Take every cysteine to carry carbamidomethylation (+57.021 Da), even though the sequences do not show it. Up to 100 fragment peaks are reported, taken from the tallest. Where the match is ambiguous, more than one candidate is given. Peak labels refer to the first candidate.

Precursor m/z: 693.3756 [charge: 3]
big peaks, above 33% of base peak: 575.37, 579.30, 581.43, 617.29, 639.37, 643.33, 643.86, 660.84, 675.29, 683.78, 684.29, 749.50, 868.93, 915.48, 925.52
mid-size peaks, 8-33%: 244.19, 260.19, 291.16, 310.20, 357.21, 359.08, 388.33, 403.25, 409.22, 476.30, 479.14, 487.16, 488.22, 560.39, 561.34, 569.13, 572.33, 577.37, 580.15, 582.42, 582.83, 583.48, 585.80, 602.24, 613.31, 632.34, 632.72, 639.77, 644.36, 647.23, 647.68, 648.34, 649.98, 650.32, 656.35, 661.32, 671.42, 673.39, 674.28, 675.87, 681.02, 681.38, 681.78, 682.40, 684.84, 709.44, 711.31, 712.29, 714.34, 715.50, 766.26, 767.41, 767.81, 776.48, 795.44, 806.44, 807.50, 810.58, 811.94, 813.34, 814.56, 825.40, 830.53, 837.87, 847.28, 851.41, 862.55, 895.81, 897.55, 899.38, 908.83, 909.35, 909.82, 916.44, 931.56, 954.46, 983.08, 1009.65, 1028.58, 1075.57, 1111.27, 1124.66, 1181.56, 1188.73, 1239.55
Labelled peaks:
mz,ion
674.28,y6
830.53,y8
931.56,y9
1181.56,y11
648.34,y12^2+
776.48,y14^2+
811.94,y15^2+
868.93,y16^2+
925.52,y17^2+
983.08,y18^2+
897.55,b8
851.41,b16^2+
Rank 1: IDINAQQNHLTGVALLTEK (confidence 0.99)
PTMs: none
Molecular formula: C90H152N26O30
Monoisotopic mass: 2077.1168 Da
Mass error: -5.7 ppm
Explained intensity: 14%
Backbone bonds with an ion: 11 of 18
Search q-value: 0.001
Protein match: Uncharacterized protein (AB1Y20_004817, A0AB34IZX8)
Protein positions: 405-423
Protein's organism: Prymnesium parvum
Observed mass: 2077.105 Da
Stretches of unproven order: H9-L10, G12-V13, A14-L16, T17-K19

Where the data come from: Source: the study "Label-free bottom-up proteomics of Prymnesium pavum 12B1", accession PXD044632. Species sampled: Prymnesium parvum. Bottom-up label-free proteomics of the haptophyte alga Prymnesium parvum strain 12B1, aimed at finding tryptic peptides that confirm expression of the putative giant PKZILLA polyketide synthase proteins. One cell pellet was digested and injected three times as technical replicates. Recorded for this sample: strain: 12B1; material: lyophilized cell pellet; extract: tryptic peptides (urea/SDS lysate). Proteolysis was carried out with trypsin. Precursors were fragmented using CID; instrument: Orbitrap Fusion. Expect fragment mass errors of up to 0.5 m/z.